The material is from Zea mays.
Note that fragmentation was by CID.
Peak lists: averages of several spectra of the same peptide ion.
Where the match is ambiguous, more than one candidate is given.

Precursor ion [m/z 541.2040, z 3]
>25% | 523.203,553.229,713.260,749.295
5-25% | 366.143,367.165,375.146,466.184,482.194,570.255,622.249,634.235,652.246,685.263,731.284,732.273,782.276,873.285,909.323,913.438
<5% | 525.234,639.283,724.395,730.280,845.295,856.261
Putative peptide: THQDAC(cam)C(cam)PEGMC(cam)R (almost certain, 99%)
Theoretical neutral mass: 1620.5902 Da
Bond coverage: 8 of 12
Order taken from the database: T1-Q3, M11-R13
Fragment assignments: [(366.143, "y6-H2O 2+"), (367.165, "b3"), (466.184, "y3"), (482.194, "b4"), (523.203, "y4"), (525.234, "a5"), (553.229, "b5"), (634.235, "y5-H2O"), (652.246, "y5"), (685.263, "a6"), (713.260, "b6"), (731.284, "y6-H2O"), (732.273, "y6-NH3"), (749.295, "y6"), (845.295, "a7"), (856.261, "b7-NH3"), (873.285, "b7"), (909.323, "y7")]